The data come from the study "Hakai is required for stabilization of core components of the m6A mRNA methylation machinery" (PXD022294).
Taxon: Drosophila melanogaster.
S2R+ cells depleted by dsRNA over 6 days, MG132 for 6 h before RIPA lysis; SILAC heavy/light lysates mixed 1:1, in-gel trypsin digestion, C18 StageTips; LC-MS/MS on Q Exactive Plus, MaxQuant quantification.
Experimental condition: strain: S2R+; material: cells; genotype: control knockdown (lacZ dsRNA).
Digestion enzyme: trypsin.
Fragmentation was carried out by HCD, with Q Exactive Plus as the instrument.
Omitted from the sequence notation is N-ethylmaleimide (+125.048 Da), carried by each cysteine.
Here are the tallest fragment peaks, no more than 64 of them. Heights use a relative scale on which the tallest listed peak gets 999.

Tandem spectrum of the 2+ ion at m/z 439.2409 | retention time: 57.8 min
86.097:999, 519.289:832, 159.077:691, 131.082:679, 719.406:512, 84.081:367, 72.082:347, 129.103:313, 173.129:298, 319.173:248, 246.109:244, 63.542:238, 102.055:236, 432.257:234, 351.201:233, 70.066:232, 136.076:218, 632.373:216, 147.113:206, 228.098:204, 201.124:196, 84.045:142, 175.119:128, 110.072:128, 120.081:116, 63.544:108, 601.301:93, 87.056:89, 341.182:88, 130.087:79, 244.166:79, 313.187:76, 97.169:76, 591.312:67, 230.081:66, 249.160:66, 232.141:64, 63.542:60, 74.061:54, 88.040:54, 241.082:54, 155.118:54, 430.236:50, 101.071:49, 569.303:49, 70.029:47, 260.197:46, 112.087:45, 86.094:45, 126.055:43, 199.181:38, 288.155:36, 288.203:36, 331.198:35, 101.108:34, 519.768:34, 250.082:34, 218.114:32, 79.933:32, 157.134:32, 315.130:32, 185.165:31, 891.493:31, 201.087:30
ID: SASLSISGR - confident
Modifications: none
Chemical formula: C35H64N12O14
Calculated monoisotopic mass: 876.4665 Da
Share of listed intensity explained: 58%
Bond coverage: 7 of 8
Assigned peaks: 86.097 (L/I immonium); 519.289 (y5); 159.077 (b2); 131.082 (a2); 719.406 (y7); 173.129 (internal-SL-CO); 319.173 (y3); 246.109 (b3); 432.257 (y4); 351.201 (y7-H2O(2+)); 632.373 (y6); 228.098 (b3-H2O); 201.124 (internal-SL); 175.119 (y1); 341.182 (b4-H2O); 232.141 (y2); 430.236 (precursor-H2O(2+)); 112.087 (R-NH3 immonium); 288.155 (internal-SLS); 218.114 (a3)